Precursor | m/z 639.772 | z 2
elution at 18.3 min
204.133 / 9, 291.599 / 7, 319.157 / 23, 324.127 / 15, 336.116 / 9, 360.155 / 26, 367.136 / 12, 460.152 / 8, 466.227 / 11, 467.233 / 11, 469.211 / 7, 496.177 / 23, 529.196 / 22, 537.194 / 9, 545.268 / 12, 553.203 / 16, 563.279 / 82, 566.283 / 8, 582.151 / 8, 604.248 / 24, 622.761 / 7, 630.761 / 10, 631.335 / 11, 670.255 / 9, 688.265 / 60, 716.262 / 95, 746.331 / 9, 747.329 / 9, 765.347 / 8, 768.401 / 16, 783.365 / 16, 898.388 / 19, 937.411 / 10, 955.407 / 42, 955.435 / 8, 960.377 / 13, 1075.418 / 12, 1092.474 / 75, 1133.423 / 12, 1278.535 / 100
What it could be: {"ADHGDGYPFDGK": "99%"}
Calculated mass: 1277.5313 Da
Intensity explained: 85%
Bonds covered: 10 of 11
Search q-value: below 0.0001
Order not fixed by the main ion series: G11-K12
Interpreted peaks: 1278.535: precursor, 716.262: b7, 563.279: y5, 1092.474: y10, 688.265: a7, 955.407: y9, 360.155: int(PFD), 604.248: y11++, 319.157: y3, 496.177: b5, 529.196: b10-H2O++, 898.388: y8, 553.203: b6, 783.365: y7, 324.127: b3, 960.377: b9, 545.268: y5-H2O, 367.136: int(HGDG), 1075.418: b10, 466.227: y4, 630.761: precursor-H2O++, 937.411: y9-H2O, 204.133: y2, 336.116: int(DGY), 765.347: y7-H2O, 469.211: y9-H2O++

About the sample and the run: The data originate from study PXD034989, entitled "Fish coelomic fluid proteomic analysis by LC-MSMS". Peptides were generated by digestion with trypsin. Instrument: timsTOF Pro.